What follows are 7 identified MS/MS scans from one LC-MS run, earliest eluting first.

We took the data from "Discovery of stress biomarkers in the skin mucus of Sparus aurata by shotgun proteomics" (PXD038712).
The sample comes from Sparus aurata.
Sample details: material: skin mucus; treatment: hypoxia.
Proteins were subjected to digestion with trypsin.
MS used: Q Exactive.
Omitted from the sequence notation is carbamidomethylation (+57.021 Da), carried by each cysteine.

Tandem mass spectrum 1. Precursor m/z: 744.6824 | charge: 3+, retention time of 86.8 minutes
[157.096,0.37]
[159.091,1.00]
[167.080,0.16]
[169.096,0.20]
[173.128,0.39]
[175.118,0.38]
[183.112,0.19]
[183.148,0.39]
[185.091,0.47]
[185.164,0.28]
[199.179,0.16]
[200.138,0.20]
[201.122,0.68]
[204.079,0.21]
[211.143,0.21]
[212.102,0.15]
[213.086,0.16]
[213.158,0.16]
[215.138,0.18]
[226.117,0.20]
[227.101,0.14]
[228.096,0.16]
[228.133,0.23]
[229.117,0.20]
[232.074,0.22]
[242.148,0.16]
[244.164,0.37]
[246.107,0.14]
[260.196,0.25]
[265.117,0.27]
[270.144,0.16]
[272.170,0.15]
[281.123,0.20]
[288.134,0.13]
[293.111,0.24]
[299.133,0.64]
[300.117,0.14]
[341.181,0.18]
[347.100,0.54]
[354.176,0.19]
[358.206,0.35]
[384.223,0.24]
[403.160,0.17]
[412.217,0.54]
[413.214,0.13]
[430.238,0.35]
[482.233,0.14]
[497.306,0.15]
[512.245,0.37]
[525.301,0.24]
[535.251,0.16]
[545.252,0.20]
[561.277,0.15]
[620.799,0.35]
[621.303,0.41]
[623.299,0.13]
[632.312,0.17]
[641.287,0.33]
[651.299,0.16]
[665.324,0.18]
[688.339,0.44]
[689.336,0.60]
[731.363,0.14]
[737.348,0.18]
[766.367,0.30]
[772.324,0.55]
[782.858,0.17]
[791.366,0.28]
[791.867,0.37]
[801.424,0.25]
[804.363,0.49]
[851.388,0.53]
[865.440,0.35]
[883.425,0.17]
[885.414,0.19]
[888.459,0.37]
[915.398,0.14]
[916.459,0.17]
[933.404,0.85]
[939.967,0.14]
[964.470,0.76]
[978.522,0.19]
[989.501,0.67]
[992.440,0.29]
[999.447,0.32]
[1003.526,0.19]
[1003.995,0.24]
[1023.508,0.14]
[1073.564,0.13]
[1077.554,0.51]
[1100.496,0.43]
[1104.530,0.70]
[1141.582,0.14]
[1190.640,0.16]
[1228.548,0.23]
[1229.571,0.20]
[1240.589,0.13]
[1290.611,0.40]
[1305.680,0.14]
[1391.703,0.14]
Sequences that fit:
1. YESSALPAGQQTNLMEYSSR | 0.90
Error: +4.0 ppm | Cleavages seen: 11 of 19 | Species: Sparus aurata | Measured neutral mass: 2231.025 Da | Stretches of unproven order: Y1-E2, A5-L6, P7-Q10, Y17-S19
Assigned peaks: 772.324: y6, 1100.496: y9, 175.118: y1, 512.245: y4, 791.867: y14^2 M+1, 641.287: y5, 999.447: y8, 791.366: y14^2, 265.117: a2, 293.111: b2, 1228.548: y10, 885.414: y7, 883.425: y16^2, 782.858: y14-17^2, 651.299: b6, 623.299: a6
Probable second peptide in the scan: SPWSNKYEPPIEDGAMPSAR (3+, m/z 744.68): 185.091: b2, 430.238: y4, 561.277: y5, 632.312: y6, 689.336: y7, 804.363: y8, 933.404: y9, 992.440: b8, 1240.589: y12

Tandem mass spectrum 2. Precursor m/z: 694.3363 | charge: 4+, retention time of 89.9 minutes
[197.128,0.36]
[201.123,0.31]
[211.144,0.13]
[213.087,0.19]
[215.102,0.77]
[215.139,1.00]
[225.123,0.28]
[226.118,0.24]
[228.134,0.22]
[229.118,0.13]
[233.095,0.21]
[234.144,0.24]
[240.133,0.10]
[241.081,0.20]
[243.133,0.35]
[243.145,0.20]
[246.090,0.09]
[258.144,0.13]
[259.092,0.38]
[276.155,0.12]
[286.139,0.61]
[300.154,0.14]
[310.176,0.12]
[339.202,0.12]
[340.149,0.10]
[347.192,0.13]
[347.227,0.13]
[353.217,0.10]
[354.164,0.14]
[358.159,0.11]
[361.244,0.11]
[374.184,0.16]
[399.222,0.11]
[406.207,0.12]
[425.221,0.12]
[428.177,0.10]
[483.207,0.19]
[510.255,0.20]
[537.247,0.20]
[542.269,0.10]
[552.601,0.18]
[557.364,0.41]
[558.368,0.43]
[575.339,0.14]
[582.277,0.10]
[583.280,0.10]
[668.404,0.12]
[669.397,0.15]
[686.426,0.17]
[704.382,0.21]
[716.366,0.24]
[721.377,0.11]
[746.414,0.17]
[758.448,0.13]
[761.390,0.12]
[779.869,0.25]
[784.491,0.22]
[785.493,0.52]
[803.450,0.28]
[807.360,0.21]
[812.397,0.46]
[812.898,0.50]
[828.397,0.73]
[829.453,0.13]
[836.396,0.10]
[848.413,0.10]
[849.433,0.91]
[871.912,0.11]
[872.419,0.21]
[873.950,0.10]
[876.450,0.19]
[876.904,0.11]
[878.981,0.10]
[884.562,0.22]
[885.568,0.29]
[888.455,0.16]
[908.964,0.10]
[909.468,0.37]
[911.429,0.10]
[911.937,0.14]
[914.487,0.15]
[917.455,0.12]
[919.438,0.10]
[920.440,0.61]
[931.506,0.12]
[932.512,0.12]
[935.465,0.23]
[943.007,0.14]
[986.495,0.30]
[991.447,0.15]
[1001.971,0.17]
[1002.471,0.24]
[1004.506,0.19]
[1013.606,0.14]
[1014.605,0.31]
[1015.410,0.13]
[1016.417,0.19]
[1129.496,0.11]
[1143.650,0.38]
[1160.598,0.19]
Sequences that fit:
1. VDALMNKYPSPSQDELHPEIYAEK | 0.99
Error: -3.9 ppm | Cleavages seen: 13 of 23 | Measured neutral mass: 2773.316 Da | Stretches of unproven order: V1-D2, M5-K7, S12-L16, P18-I20, E23-K24
Assigned peaks: 849.433: y7, 215.102: b2, 828.397: y14^2, 920.440: y16^2, 286.139: b3, 986.495: y8, 779.869: y13^2, 1002.471: y17^2 M+1, 935.465: b8, 872.419: y15^2 M+1, 537.247: int(MNKY), 510.255: y4, 552.601: y14^3, 1001.971: y17^2, 374.184: int(MNK), 300.154: int(DAL), 911.937: y16-18^2 M+1, 258.144: a3, 347.192: y3, 425.221: y7^2, 406.207: int(NKY), 276.155: y2, 917.455: b8-18, 358.159: int(DEL), 399.222: b4, 871.912: y15^2, 428.177: int(PSQD), 911.429: y16-18^2, 340.149: int(DEL-18)

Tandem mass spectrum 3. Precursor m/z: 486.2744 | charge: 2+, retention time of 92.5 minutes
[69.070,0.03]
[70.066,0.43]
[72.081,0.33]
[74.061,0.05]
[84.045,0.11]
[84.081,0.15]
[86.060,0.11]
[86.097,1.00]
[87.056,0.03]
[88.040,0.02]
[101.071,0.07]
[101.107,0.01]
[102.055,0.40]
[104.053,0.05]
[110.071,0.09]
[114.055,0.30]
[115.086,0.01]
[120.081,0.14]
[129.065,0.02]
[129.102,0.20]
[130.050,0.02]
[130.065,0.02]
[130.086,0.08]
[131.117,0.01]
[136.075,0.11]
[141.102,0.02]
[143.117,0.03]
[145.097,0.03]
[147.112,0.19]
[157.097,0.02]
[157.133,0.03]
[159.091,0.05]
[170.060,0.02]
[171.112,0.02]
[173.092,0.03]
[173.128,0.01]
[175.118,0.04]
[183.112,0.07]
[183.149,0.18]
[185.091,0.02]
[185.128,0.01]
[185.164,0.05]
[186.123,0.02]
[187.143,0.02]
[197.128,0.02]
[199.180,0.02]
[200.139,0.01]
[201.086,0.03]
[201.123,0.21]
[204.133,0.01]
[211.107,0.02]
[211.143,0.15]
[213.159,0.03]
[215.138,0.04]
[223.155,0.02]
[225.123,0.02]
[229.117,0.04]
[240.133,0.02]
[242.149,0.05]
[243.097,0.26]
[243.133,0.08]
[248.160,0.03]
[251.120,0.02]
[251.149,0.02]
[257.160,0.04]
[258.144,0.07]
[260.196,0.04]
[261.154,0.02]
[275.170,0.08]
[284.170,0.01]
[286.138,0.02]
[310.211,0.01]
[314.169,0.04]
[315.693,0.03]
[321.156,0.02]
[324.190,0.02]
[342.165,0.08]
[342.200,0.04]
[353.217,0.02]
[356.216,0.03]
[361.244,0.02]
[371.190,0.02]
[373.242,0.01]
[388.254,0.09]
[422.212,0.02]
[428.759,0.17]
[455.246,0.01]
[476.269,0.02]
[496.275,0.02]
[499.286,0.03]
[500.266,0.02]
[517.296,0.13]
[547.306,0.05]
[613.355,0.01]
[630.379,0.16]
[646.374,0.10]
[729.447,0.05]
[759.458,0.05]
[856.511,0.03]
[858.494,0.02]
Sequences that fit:
1. [Acetyl]-AEVIELQK | 0.99
Error: +0.8 ppm | Cleavages seen: 7 of 7 | Species: Sparus aurata | Measured neutral mass: 970.534 Da | Stretches of unproven order: none
Assigned peaks: 86.097: immonium L/I, 102.055: immonium E, 72.081: immonium V, 114.055: b1, 243.097: b2, 201.123: int(EV-28), 129.102: y1-18, 147.112: y1, 630.379: y5, 84.081: immonium K-17, 517.296: y4, 84.045: immonium E-18, 86.060: a1, 388.254: y3, 243.133: int(IE), 130.086: y1-17, 342.165: b3, 275.170: y2, 258.144: y2-17, 101.071: immonium Q, 729.447: y6, 185.164: int(VI-28), 242.149: int(LQ), 229.117: int(EV), 257.160: y2-18, 215.138: int(IE-28), 342.200: int(EVI), 314.169: a3, 499.286: y4-18, 213.159: int(VI), 356.216: int(IEL), 315.693: y5^2, 211.107: int(EV-18), 225.123: int(IE-18), 500.266: y4-17, 324.190: int(EVI-18), 371.190: int(ELQ), 858.494: y7, 455.246: b4, 613.355: y5-17, 101.107: immonium K
Probable second peptide in the scan: IPLVADLTK (2+, m/z 485.30): 211.143: b2, 248.160: y2, 361.244: y3, 476.269: y4, 547.306: y5, 646.374: y6, 759.458: y7, 856.511: y8

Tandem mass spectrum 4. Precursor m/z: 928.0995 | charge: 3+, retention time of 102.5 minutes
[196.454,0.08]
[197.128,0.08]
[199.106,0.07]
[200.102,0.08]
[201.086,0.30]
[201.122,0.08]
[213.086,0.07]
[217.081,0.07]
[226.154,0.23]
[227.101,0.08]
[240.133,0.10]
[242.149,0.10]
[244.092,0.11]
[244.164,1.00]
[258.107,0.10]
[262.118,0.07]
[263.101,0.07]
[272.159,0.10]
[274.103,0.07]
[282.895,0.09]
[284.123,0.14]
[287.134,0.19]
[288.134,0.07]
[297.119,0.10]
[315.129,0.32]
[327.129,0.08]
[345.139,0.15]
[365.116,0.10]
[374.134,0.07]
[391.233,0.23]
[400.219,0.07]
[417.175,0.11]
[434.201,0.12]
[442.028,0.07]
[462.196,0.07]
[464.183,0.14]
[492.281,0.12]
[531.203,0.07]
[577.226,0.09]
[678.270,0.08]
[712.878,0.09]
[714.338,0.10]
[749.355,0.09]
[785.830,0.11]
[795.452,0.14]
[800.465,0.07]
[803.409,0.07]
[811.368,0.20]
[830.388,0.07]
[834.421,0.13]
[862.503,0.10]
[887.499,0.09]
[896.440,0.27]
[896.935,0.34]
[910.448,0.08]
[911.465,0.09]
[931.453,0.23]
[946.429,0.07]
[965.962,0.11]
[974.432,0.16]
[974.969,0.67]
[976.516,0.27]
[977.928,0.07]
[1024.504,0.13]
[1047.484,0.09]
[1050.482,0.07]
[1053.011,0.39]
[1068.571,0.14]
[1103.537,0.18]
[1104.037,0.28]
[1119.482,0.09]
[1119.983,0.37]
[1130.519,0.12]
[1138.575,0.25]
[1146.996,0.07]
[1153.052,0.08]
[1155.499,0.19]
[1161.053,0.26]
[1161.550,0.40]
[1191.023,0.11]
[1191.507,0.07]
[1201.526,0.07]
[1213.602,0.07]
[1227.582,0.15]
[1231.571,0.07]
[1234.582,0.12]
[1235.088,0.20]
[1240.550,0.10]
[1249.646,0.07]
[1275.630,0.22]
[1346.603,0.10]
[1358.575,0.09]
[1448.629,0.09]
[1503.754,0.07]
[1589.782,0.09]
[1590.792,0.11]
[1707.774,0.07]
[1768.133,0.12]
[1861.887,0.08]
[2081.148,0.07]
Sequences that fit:
1. GGAEFDTGVSGGSASGGLHYPEGTVTFPK | 0.90
Error: -4.1 ppm | Cleavages seen: 13 of 28 | Species: Sparus aurata | Measured neutral mass: 2781.277 Da | Stretches of unproven order: G1-E4, G11-A14, S15-L18, Y20-V25, P28-K29
Assigned peaks: 244.164: y2, 974.969: y20^2, 1161.550: y24^2 M+1, 1053.011: y22^2, 315.129: b4, 1104.037: y23^2 M+1, 1161.053: y24^2, 1138.575: y10, 226.154: y2-18, 931.453: y19^2, 391.233: y3, 1275.630: y11, 1235.088: y25^2 M+1, 287.134: a4, 1103.537: y23^2, 284.123: int(PEG), 1024.504: y21^2, 434.201: a5, 492.281: y4, 1234.582: y25^2, 965.962: y20-18^2, 1590.792: y15 M+1, 297.119: b4-18, 258.107: int(GAE), 1589.782: y15, 577.226: b6, 678.270: b7, 1861.887: y19, 462.196: b5, 274.103: int(DTG)

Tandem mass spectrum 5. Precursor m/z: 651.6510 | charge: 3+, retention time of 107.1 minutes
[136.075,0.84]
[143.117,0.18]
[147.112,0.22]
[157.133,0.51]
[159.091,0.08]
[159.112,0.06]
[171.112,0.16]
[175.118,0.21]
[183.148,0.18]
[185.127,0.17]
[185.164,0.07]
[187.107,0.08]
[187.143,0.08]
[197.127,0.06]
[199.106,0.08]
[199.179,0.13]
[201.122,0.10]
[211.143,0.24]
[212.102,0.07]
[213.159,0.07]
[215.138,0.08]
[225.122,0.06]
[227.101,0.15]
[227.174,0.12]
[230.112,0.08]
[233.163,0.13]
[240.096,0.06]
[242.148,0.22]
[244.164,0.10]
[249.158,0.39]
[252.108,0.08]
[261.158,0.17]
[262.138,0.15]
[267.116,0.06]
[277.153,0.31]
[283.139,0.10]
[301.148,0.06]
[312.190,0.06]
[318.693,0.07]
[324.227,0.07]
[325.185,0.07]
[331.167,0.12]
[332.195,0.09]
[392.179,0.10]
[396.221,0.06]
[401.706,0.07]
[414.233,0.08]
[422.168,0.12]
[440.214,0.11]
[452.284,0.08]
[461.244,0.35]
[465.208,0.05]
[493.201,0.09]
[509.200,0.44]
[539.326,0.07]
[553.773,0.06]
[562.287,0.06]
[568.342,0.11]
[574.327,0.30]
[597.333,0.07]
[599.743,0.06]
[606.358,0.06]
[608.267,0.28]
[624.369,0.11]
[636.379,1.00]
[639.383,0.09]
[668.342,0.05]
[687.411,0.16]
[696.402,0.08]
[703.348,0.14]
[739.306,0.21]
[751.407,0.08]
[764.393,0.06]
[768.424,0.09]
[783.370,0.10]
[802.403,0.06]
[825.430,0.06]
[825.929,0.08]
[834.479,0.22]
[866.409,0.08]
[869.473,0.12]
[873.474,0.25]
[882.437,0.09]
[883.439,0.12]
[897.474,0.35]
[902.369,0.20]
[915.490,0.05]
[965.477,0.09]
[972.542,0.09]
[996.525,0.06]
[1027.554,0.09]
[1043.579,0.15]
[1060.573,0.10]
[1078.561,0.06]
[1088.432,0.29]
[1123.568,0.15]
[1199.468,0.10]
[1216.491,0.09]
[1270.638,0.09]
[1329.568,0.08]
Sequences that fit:
1. AIGATPLIQGEYMVSCDK | 0.99
Error: -3.7 ppm | Cleavages seen: 13 of 17 | Measured neutral mass: 1951.931 Da | Stretches of unproven order: A1-I2, A4-T5, P6-L7, G10-E11
Assigned peaks: 136.075: immonium Y, 157.133: a2, 509.200: y4, 1088.432: y9, 608.267: y5, 147.112: y1, 242.148: b3, 739.306: y6, 902.369: y7, 185.127: b2, 262.138: y2, 422.168: y3, 624.369: b7, 1199.468: y10-17, 1216.491: y10, 414.233: b5, 452.284: int(PLIQ), 230.112: int(GAT), 1329.568: y11, 212.102: int(GAT-18), 324.227: int(PLI), 606.358: b7-18, 312.190: int(TPL), 396.221: b5-18, 599.743: y10-18^2

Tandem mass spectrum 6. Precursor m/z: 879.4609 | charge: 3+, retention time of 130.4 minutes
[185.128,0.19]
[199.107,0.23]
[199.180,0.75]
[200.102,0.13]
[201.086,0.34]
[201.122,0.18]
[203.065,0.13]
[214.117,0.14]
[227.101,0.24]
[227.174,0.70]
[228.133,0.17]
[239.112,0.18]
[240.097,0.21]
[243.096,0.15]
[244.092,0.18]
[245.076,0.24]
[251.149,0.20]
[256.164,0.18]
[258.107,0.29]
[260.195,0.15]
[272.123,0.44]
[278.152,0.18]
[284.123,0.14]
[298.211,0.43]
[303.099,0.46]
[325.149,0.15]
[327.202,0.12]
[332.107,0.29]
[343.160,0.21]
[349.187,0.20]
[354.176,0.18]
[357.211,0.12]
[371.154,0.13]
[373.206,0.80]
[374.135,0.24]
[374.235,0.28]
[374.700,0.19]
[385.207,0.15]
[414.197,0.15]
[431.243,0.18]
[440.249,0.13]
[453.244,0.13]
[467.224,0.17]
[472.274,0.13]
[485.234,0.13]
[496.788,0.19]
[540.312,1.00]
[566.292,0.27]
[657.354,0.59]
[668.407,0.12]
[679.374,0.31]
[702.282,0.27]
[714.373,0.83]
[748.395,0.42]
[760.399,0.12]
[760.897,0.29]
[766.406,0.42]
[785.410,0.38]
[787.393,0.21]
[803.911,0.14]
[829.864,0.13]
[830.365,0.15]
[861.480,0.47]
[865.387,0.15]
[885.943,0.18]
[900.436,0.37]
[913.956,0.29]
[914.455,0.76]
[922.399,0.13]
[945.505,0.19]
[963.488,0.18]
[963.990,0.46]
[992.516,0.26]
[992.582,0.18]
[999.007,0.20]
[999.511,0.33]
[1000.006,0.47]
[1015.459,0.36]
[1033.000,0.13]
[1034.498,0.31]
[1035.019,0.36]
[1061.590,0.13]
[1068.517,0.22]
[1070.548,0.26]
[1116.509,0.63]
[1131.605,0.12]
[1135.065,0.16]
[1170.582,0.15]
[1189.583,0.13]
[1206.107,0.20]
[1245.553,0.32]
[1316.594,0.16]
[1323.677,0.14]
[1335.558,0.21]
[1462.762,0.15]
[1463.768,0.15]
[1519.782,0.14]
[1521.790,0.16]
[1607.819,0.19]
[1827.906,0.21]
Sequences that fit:
1. LLAAEAAAVGYSGPGTSKPLSAFQAMK | 0.90
Error: -2.7 ppm | Cleavages seen: 11 of 26 | Species: Sparus aurata | Measured neutral mass: 2635.361 Da | Stretches of unproven order: A4-A7, G10-Y11, P14-K18, P19-Q24, M26-K27
Assigned peaks: 199.180: a2, 227.174: b2, 1000.006: y20^2 M+2, 298.211: b3, 999.511: y20^2 M+1, 913.956: y18^2, 992.516: y9, 999.007: y20^2, 349.187: y3, 278.152: y2, 963.488: y19^2, 1463.768: y14 M+1, 1462.762: y14, 803.911: y16^2, 1519.782: y15, 760.399: y15^2

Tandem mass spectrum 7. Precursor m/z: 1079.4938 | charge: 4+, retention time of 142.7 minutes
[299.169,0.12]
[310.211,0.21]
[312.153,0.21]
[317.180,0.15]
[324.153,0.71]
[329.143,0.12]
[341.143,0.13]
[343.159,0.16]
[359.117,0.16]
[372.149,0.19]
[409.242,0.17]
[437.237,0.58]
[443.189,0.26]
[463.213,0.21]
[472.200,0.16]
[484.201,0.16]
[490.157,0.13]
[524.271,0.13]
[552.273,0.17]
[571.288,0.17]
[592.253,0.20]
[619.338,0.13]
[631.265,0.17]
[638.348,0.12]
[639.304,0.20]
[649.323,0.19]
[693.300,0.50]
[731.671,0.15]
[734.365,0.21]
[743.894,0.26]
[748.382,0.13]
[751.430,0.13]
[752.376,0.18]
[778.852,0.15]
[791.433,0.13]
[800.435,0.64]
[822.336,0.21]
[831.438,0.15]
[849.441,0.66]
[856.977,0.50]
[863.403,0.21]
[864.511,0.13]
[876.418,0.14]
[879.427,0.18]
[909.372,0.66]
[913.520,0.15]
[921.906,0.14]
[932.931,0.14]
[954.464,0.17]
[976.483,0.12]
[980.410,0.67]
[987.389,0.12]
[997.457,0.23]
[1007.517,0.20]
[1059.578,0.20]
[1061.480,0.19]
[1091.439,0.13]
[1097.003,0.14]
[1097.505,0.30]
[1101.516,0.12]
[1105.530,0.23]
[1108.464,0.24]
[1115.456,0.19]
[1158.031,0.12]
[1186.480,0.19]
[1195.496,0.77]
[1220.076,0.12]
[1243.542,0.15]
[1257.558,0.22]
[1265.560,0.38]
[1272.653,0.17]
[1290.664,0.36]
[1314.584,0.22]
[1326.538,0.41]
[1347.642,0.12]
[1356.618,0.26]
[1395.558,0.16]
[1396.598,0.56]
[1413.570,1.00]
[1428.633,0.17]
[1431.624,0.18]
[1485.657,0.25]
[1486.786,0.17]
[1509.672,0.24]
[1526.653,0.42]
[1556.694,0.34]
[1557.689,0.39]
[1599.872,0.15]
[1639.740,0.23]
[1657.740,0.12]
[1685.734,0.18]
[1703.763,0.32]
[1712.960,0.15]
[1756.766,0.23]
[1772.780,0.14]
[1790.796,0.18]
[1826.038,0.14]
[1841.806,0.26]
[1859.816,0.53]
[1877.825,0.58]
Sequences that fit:
1. INDEMFEQLHVEAFSSPPELPDVMKPQDSGSTANEQAVQ | 0.90
Error: -6.3 ppm | Cleavages seen: 11 of 38 | Species: Sparus aurata | Measured neutral mass: 4313.946 Da | Stretches of unproven order: I1-D3, M5-H10, P17-K25, P26-Q36, A37-Q39
Assigned peaks: 1877.825: b16, 1859.816: b16-18, 1557.689: b13 M+1, 1556.694: b13, 1703.763: b14, 1356.618: b11, 1485.657: b12, 1257.558: b10, 1790.796: b15, 1431.624: y14, 343.159: b3, 472.200: b4, 317.180: y3, 778.852: b13^2, 1772.780: b15-18, 299.169: y3-18